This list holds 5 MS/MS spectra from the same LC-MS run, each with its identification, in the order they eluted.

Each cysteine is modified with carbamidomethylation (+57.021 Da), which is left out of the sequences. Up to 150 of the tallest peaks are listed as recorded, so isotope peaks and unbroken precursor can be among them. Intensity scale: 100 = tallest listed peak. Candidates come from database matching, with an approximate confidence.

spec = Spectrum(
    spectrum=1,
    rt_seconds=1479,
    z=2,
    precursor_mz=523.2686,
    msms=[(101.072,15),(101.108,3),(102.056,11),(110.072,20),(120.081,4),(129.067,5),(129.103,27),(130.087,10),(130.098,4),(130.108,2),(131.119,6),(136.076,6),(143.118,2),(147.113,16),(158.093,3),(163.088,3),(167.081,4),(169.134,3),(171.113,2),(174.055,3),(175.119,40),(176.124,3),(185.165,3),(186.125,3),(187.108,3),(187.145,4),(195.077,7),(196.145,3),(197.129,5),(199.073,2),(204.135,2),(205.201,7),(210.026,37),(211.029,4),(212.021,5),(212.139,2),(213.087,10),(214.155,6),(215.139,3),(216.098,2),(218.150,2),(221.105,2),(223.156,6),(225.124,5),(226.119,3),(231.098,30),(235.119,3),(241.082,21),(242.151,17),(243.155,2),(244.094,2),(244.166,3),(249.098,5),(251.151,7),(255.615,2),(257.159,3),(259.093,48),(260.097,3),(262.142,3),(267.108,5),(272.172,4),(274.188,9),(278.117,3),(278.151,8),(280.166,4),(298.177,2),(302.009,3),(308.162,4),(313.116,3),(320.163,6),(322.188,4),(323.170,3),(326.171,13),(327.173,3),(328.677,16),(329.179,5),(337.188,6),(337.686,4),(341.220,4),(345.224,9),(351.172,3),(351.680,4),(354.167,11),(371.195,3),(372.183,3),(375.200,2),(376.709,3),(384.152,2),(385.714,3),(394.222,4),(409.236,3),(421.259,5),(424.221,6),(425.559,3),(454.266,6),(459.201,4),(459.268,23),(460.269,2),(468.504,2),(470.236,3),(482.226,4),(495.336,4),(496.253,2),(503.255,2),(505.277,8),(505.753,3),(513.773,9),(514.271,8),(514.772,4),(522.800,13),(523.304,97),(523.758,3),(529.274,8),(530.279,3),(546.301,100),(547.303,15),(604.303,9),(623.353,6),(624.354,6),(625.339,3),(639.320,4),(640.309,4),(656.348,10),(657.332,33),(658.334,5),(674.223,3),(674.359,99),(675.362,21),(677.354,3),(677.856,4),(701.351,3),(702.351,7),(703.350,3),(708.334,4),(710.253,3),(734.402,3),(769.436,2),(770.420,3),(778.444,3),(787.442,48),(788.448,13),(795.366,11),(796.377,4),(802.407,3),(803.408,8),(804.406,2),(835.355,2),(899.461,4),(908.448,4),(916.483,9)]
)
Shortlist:
#1 EEIQSNAVR, 0.99
PTMs: none
Calculated monoisotopic mass: 1044.5200 Da
Precursor error: +2.5 ppm
Bond coverage: 8 of 8
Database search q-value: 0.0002
Taxon: Homo sapiens
Assignments: 101.072 [Imm-Q], 102.056 [a1], 143.118 [int AV-CO], 158.093 [y1-NH3], 171.113 [int AV], 175.119 [y1], 176.124 [y1 isotope], 214.155 [int IQ-CO], 216.098 [int QS], 231.098 [a2], 241.082 [b2-H2O], 242.151 [int IQ], 243.155 [int IQ isotope], 257.159 [y2-NH3], 259.093 [b2], 260.097 [b2 isotope], 274.188 [y2], 328.677 [y6-H2O 2+], 329.179 [y6-H2O 2+ isotope], 345.224 [y3], 354.167 [b3-H2O], 371.195 [int EIQ], 385.714 [y7-NH3 2+], 394.222 [y7 2+], 459.268 [y4], 460.269 [y4 isotope], 482.226 [b4-H2O], 529.274 [y5-NH3], 530.279 [y5-NH3 isotope], 546.301 [y5], 547.303 [y5 isotope], 656.348 [y6-H2O], 657.332 [y6-NH3], 658.334 [y6-NH3 isotope], 674.359 [y6], 675.362 [y6 isotope], 769.436 [y7-H2O], 770.420 [y7-NH3], 787.442 [y7], 788.448 [y7 isotope], 899.461 [y8-NH3], 916.483 [y8]

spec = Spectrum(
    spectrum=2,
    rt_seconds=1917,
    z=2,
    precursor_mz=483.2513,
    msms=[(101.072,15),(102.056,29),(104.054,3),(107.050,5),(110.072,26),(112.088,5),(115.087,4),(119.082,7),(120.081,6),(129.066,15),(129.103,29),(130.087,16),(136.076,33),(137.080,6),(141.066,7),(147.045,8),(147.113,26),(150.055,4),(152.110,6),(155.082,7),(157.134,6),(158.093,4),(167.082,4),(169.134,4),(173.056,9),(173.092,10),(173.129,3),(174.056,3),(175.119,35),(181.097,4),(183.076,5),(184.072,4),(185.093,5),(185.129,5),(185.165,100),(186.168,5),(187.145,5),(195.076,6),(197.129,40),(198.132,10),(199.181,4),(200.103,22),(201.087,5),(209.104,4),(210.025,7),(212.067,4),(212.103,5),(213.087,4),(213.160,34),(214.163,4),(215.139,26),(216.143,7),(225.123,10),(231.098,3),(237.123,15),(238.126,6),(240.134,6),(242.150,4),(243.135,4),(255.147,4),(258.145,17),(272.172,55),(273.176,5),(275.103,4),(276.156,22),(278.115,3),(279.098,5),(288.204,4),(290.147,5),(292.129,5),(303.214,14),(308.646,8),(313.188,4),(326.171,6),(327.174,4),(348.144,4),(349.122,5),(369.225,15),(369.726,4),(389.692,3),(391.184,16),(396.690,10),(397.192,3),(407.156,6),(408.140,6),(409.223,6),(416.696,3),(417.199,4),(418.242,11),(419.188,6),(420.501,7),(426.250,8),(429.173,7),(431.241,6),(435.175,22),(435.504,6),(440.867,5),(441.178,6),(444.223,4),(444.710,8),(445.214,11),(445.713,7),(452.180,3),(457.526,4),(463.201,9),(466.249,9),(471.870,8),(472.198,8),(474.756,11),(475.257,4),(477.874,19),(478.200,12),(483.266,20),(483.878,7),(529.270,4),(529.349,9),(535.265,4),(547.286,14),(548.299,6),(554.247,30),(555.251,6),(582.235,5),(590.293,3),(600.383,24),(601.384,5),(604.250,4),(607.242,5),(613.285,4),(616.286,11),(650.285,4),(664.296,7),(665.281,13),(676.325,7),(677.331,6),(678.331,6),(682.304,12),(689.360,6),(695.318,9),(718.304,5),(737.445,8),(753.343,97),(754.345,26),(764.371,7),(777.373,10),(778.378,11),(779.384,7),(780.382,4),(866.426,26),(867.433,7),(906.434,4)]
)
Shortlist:
#1 VLAQYDEK, 0.99
PTMs: none
Calculated monoisotopic mass: 964.4866 Da
Precursor error: +1.5 ppm
Bond coverage: 7 of 7
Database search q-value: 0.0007
Taxon: Homo sapiens
Assignments: 101.072 [Imm-Q], 102.056 [Imm-E], 129.103 [y1-H2O], 130.087 [y1-NH3], 136.076 [Imm-Y], 137.080 [Imm-Y isotope], 147.113 [y1], 185.165 [a2], 186.168 [a2 isotope], 213.160 [b2], 214.163 [b2 isotope], 258.145 [y2-H2O], 276.156 [y2], 313.188 [int LAQ], 391.184 [y3], 407.156 [int QYD], 408.140 [int YDE], 554.247 [y4], 555.251 [y4 isotope], 664.296 [y5-H2O], 665.281 [y5-NH3], 682.304 [y5], 753.343 [y6], 754.345 [y6 isotope], 866.426 [y7], 867.433 [y7 isotope]

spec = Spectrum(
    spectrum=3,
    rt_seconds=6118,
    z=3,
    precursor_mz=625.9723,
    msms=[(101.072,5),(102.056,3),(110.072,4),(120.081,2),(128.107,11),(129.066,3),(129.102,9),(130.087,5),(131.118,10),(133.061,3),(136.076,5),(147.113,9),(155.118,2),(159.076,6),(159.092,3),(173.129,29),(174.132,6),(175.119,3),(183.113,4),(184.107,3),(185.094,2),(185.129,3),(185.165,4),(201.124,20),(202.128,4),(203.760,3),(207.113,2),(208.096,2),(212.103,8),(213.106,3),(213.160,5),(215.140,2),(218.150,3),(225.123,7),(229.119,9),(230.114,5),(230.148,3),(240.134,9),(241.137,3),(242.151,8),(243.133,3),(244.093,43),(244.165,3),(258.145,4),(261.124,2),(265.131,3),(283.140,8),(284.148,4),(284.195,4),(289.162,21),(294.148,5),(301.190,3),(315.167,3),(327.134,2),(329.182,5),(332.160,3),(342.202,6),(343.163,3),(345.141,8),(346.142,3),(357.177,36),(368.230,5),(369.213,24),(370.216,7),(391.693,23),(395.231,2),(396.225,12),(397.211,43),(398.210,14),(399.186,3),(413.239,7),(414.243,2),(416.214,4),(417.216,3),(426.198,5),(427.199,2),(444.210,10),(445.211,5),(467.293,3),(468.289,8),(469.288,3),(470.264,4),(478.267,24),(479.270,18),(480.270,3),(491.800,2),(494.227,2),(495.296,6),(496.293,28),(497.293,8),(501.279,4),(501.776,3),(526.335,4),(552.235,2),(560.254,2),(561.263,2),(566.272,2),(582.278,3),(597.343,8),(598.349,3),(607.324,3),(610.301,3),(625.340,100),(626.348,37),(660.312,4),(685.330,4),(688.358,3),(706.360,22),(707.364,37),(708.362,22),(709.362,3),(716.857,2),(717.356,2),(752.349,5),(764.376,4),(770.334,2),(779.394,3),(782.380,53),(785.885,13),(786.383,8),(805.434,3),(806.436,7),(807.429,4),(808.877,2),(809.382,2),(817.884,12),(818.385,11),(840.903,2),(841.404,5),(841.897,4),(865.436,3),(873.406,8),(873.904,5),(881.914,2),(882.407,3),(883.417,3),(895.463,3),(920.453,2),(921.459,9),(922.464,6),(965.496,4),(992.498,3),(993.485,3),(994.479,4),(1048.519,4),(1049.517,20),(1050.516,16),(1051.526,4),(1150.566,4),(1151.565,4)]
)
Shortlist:
#1 IQSDLTSHEISLEEM(+15.99)K, 0.90
PTMs: oxidation on M15
Calculated monoisotopic mass: 1874.8932 Da
Precursor error: +1.0 ppm
Bond coverage: 12 of 15
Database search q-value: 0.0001
Taxon: Homo sapiens
Assignments: 101.072 [Imm-Q], 102.056 [Imm-E], 110.072 [Imm-H], 129.102 [y1-H2O], 130.087 [y1-NH3], 147.113 [y1], 225.123 [b2-NH3], 230.148 [y2-CH4SO], 242.151 [b2], 294.148 [y2], 301.190 [a3], 329.182 [b3], 416.214 [a4], 426.198 [b4-H2O], 427.199 [b4-H2O isotope], 444.210 [b4], 445.211 [b4 isotope], 552.235 [y4], 566.272 [y9 2+], 660.312 [y11 2+], 716.857 [y12 2+], 717.356 [y12 2+ isotope], 752.349 [y6], 785.885 [y14-CH4SO 2+], 786.383 [y14-CH4SO 2+ isotope], 808.877 [y14-H2O 2+], 809.382 [y14-H2O 2+ isotope], 817.884 [y14 2+], 818.385 [y14 2+ isotope], 865.436 [y7], 873.406 [y15-NH3 2+], 873.904 [y15-NH3 2+ isotope], 881.914 [y15 2+], 994.479 [y8]
Likely co-fragmented peptide: VTGADVPMPYAK (2+, m/z 624.82): 201.124 [b2], 218.150 [y2], 258.145 [b3], 478.267 [y4], 706.360 [y6], 805.434 [y7], 920.453 [y8], 1048.519 [y10]

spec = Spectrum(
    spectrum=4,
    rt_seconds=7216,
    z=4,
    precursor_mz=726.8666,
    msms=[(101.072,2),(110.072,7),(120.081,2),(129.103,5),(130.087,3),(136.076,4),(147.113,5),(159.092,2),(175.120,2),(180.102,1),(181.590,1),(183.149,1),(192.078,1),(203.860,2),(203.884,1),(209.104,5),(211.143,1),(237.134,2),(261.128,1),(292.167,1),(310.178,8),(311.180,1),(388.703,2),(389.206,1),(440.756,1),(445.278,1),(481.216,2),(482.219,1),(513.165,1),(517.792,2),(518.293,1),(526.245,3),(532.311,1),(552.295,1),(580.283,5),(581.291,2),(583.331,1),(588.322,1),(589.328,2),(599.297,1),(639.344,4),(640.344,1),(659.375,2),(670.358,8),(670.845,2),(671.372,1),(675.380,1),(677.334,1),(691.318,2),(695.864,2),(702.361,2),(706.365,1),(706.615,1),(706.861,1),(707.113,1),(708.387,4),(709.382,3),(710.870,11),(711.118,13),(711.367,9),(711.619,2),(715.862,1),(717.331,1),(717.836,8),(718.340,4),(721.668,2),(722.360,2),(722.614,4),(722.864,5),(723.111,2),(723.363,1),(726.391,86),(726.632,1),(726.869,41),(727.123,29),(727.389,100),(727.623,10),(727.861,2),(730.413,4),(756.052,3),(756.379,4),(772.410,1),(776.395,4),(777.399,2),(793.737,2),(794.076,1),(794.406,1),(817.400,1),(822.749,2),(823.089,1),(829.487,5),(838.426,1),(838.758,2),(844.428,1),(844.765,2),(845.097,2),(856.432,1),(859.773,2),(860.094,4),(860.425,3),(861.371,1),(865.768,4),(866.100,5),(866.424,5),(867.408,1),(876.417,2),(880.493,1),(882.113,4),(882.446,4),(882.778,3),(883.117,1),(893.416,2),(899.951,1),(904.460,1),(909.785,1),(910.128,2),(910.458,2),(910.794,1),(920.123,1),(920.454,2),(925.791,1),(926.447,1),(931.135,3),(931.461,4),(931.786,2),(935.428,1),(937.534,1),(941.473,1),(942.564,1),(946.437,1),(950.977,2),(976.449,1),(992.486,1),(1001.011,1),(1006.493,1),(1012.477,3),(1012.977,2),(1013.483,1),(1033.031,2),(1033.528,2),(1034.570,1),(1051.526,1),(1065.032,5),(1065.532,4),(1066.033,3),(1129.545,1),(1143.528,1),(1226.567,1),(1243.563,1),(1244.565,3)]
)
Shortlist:
#1 IM(+15.99)AEREDEELLRPVTTTQHLSEYK, 0.99
PTMs: oxidation on M2
Calculated monoisotopic mass: 2903.4335 Da
Precursor error: +1.3 ppm
Bond coverage: 12 of 23
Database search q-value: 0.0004
Taxon: Homo sapiens
Assignments: 101.072 [Imm-Q], 110.072 [Imm-H], 129.103 [y1-H2O], 130.087 [y1-NH3], 136.076 [Imm-Y], 147.113 [y1], 261.128 [b2], 292.167 [y2-H2O], 310.178 [y2], 311.180 [y2 isotope], 388.703 [y6 2+], 389.206 [y6 2+ isotope], 526.245 [y4], 599.297 [b5-H2O], 639.344 [y5], 640.344 [y5 isotope], 702.361 [y12 2+], 710.870 [p-CH4SO 4+], 711.118 [p-CH4SO 4+ isotope], 711.367 [p-CH4SO 4+ 2nd isotope], 711.619 [p-CH4SO 4+ 3rd isotope], 722.360 [p-H2O 4+], 722.614 [p-NH3 4+], 722.864 [p-NH3 4+ isotope], 723.111 [p-NH3 4+ 2nd isotope], 723.363 [p-NH3 4+ 3rd isotope], 726.869 [p 4+], 727.123 [p 4+ isotope], 756.052 [b19 3+], 776.395 [y6], 777.399 [y6 isotope], 793.737 [b20 3+], 794.076 [b20 3+ isotope], 794.406 [b20 3+ 2nd isotope], 822.749 [b21 3+], 823.089 [b21 3+ isotope], 861.371 [b7], 865.768 [b22 3+], 866.100 [b22 3+ isotope], 882.113 [y22 3+], 882.446 [y22 3+ isotope], 882.778 [y22 3+ 2nd isotope], 883.117 [y22 3+ 3rd isotope], 899.951 [b15 2+], 904.460 [y7], 920.123 [b23 3+], 920.454 [b23 3+ isotope], 931.135 [y23 3+], 931.461 [y23 3+ isotope], 941.473 [b16-H2O 2+], 992.486 [b17-NH3 2+], 1001.011 [b17 2+], 1065.032 [b18 2+], 1065.532 [b18 2+ isotope], 1066.033 [b18 2+ 2nd isotope]
Likely co-fragmented peptide: YSDM(+15.99)IVAAIQAEK (2+, m/z 727.87): 513.165 [b4], 659.375 [y6], 730.413 [y7], 942.564 [y9]

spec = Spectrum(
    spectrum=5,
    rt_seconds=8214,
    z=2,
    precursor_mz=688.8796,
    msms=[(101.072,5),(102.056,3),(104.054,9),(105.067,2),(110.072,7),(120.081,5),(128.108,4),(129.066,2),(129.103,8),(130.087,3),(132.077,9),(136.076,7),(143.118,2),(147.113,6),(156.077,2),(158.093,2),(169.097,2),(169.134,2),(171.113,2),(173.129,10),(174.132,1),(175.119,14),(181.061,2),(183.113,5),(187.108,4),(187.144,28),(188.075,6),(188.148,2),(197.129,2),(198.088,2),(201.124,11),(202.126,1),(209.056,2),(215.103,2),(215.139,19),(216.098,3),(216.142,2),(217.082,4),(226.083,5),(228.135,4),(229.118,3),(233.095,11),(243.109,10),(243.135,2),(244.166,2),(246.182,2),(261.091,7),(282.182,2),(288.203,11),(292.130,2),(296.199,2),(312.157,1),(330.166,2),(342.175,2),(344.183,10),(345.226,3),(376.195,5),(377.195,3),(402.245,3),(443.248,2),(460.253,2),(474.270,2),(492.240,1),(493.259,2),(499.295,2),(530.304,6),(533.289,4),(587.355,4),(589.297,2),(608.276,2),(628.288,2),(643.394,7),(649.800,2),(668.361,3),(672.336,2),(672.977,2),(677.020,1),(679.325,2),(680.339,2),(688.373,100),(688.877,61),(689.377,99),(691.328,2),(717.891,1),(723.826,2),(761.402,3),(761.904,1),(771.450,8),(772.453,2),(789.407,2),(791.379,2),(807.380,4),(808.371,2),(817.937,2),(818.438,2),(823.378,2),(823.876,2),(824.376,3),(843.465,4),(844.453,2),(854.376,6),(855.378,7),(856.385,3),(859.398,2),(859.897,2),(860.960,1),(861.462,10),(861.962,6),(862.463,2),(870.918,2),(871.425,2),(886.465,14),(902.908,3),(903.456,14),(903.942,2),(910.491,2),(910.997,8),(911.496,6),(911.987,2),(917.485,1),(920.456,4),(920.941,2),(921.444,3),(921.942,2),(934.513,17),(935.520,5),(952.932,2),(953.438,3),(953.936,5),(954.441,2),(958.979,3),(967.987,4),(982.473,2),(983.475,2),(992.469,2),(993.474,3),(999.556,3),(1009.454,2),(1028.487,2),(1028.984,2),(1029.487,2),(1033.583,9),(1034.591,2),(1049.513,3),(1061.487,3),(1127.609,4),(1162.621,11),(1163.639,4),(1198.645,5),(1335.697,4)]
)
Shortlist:
#1 TLEVYQLQNLR, 0.99
PTMs: none
Calculated monoisotopic mass: 1375.7460 Da
Precursor error: -1.0 ppm
Bond coverage: 9 of 10
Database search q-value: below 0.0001
Taxon: Homo sapiens
Assignments: 101.072 [Imm-Q], 102.056 [Imm-E], 136.076 [Imm-Y], 158.093 [y1-NH3], 175.119 [y1], 187.144 [a2], 188.148 [a2 isotope], 197.129 [b2-H2O], 215.139 [b2], 216.142 [b2 isotope], 288.203 [y2], 344.183 [b3], 402.245 [y3], 443.248 [b4], 530.304 [y4], 643.394 [y5], 688.877 [p 2+], 689.377 [p 2+ isotope], 771.450 [y6], 772.453 [y6 isotope], 917.485 [y7-NH3], 934.513 [y7], 935.520 [y7 isotope], 1033.583 [y8], 1034.591 [y8 isotope], 1162.621 [y9]
Likely co-fragmented peptide: MEGGGAEVHAQLPSLEGDLR (3+, m/z 689.34): 261.091 [b2], 460.253 [y4], 589.297 [y5], 789.407 [y7], 886.465 [y8], 1127.609 [y10], 1198.645 [y11], 1335.697 [y12]

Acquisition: The material is from Homo sapiens. Recorded for this sample: run type: pooled QC; method: Q Exactive HF-X, label-free data-dependent acquisition, unfractionated. The peptides come from proteins digested with trypsin. Fragmentation method: HCD.